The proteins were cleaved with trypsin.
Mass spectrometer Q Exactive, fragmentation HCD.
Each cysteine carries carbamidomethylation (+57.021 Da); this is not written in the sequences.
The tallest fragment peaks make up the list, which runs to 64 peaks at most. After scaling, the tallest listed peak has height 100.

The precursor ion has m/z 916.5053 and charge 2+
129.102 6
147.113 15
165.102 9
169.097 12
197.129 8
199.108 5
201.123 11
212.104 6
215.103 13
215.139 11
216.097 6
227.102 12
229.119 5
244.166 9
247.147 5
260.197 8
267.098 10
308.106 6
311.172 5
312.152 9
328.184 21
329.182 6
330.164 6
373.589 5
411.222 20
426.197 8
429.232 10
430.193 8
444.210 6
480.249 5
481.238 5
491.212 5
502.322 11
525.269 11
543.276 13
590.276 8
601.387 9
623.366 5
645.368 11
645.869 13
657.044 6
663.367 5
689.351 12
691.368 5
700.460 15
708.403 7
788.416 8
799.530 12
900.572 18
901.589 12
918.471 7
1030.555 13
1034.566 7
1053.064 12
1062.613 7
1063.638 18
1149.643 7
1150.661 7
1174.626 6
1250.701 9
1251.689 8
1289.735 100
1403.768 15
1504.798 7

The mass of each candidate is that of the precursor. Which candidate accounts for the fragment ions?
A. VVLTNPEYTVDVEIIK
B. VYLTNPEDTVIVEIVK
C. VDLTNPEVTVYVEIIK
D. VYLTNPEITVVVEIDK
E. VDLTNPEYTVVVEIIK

Candidate E, VDLTNPEYTVVVEIIK.

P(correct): 99%
Interpreted peaks:
mz,ion
129.102,y1-H2O+
147.113,y1+
197.129,LT-H2O internal
199.108,PE-CO internal
201.123,TV internal
212.104,NP internal
215.103,b2+
215.139,LT internal
216.097,TN internal
227.102,PE internal
229.119,DL internal
260.197,y2+
311.172,LTN-H2O internal
312.152,DLT-H2O internal
328.184,b3+
329.182,LTN internal
330.164,DLT internal
411.222,b4-H2O+
429.232,b4+
444.210,DLTN internal
491.212,PEYT internal
502.322,y4+
525.269,b5-H2O+
543.276,b5+
590.276,PEYTV internal
601.387,y5+
645.368,y11++
645.869,y11++ isotope
689.351,PEYTVV internal
700.460,y6+
799.530,y7+
900.572,y8+
1063.638,y9+
1289.735,y11+
1403.768,y12+
1504.798,y13+